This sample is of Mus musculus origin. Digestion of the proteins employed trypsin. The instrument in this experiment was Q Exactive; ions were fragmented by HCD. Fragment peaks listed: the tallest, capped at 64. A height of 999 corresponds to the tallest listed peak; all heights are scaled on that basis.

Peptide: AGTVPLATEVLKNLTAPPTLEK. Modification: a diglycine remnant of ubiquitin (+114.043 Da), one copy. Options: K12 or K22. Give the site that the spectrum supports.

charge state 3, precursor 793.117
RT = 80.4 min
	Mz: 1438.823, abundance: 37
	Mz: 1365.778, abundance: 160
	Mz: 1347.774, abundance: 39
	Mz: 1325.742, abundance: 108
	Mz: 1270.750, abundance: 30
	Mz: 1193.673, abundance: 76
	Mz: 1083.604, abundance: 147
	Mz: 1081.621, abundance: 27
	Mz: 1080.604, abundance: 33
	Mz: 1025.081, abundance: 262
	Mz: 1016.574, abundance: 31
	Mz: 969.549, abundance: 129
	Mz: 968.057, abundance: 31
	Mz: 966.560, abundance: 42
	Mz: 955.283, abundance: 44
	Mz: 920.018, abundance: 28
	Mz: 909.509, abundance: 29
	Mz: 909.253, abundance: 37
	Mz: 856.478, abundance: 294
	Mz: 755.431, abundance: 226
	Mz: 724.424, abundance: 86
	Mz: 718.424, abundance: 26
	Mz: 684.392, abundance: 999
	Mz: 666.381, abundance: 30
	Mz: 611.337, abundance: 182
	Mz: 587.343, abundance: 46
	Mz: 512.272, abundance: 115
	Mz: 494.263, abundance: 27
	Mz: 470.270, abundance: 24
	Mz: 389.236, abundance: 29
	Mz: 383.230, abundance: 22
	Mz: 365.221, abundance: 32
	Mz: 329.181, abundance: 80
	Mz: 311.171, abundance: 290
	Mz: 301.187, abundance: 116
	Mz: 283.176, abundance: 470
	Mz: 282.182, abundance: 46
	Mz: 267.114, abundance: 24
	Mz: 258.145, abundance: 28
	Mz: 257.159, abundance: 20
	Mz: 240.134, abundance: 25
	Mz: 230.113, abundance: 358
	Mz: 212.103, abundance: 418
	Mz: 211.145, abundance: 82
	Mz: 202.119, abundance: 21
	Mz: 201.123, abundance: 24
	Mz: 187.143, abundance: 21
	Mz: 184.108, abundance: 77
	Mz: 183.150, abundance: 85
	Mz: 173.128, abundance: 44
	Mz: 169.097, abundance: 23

y6 at 684.392, y7 at 755.431 and y8 at 856.478 can be matched with the modification on K12, but not with it on K22. With the modification at K12, the peptide reads AGTVPLATEVLK[GG]NLTAPPTLEK.

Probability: 99%
Fragment matches:
- AP internal, 169.097
- TV-CO internal, 173.128
- PL-CO internal, 183.150
- TV internal, 201.123
- a3, 202.119
- PL internal, 211.145
- b3-H2O, 212.103
- b3, 230.113
- y2-H2O, 258.145
- PLA internal, 282.182
- a4, 301.187
- b4-H2O, 311.171
- b4, 329.181
- PLAT internal, 383.230
- y3, 389.236
- LK[GG]N internal, 470.270
- PLATE internal, 512.272
- y5, 587.343
- PLATEV internal, 611.337
- y6-H2O, 666.381
- y6, 684.392
- y7, 755.431
- y8, 856.478
- y16++, 920.018
- y18-NH3++, 1016.574
- y18++, 1025.081
- y10, 1083.604
- y11, 1325.742
- y12, 1438.823